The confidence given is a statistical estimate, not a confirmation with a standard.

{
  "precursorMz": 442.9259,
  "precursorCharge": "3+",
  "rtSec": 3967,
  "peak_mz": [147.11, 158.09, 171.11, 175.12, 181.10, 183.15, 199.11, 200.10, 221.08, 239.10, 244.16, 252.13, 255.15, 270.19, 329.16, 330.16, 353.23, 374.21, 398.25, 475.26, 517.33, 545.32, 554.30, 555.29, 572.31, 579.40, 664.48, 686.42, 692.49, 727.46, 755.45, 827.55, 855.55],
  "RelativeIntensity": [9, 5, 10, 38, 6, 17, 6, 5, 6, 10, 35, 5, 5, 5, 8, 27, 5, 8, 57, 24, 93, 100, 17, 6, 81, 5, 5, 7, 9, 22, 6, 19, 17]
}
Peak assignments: y1 +R = 175.12, y3 +AQ = 374.21, y4 +T = 475.26, y5 +P = 572.31, b2 +RL = 270.19, b3 +Q = 398.25, b4 +F = 545.32, b6 +PL = 755.45, y1-NH3 = 158.09, y5-H2O = 554.30, y5-NH3 = 555.29, a4 = 517.33, a6 = 727.46, PT-CO internal = 171.11, PT-H2O internal = 181.10, PT internal = 199.11, AQ internal = 200.10
Top hit: RLQFPLPTAQR
Confidence: almost certain, 99%
Runners-up: none in contention
Error: -0.7 ppm; Explained intensity: 72%; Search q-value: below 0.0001; Protein: Galactokinase 1 (GALK1, F7DHW2); Position in protein: 87-97; Taxon: Equus caballus; Precursor neutral mass: 1325.756 Da; Residues the ladder does not order: R1-L2, P5-L6, A9-Q10

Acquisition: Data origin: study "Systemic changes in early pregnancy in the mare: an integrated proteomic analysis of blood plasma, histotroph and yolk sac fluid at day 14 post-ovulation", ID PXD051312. The sample was sourced from Equus caballus. Protease: trypsin. Fragment ions were generated by HCD.